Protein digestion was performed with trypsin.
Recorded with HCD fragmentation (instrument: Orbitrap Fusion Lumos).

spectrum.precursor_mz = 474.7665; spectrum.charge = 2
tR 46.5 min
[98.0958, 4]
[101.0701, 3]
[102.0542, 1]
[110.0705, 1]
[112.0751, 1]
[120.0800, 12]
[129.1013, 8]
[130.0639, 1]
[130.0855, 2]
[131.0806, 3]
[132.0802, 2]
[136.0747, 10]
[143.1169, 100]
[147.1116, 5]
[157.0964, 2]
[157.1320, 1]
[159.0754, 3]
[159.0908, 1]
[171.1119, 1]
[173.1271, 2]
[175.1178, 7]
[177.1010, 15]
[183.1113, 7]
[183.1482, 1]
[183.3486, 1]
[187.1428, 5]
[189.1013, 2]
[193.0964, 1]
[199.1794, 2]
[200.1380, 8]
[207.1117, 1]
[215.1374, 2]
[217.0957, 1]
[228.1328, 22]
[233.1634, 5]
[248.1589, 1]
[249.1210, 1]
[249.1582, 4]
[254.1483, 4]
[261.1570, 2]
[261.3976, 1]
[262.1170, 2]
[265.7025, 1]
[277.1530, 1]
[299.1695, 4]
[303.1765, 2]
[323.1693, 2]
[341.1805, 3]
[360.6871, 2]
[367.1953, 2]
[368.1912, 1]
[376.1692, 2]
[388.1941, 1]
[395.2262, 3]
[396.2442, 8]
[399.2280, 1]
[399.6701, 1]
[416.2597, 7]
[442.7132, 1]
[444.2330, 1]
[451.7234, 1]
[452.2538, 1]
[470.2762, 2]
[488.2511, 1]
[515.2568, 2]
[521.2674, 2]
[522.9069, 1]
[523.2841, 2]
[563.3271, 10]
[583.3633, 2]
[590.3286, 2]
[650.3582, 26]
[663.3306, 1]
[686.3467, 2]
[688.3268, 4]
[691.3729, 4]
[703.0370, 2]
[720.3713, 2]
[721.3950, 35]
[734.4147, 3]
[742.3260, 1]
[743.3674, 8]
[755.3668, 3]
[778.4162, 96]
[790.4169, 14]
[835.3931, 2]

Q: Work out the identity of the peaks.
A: 175.1178 y1 +R; 303.1765 y2 +Q; 416.2597 y3 +L; 563.3271 y4 +F; 650.3582 y5 +S; 721.3950 y6 +A; 778.4162 y7 +G; 171.1119 b1 +(cam)-I; 228.1328 b2 +G; 299.1695 b3 +A; 368.1912 b4-H2O; 515.2568 b5-H2O; 143.1169 a1; 200.1380 a2; 131.0806 int(AS-CO); 159.0754 int(AS); 233.1634 int(FL-CO); 261.1570 int(FL); 101.0701 imm(Q); 120.0800 imm(F)

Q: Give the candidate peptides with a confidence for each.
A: (cam)-IGASFLQR
Confidence in the match: fairly high
Lower-ranked matches: none found

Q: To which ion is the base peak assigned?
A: The signal at m/z 143.1169 is annotated a1: the first residue (I), charge 1+, minus CO.

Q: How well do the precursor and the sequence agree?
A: Theory gives m/z 474.7667; the error is then -0.4 ppm.

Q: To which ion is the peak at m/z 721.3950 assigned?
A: m/z 721.3950, ion y6, the last 6 residues (ASFLQR), charge 1+.

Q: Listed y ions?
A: y1, y2, y3, y4, y5, y6 and y7.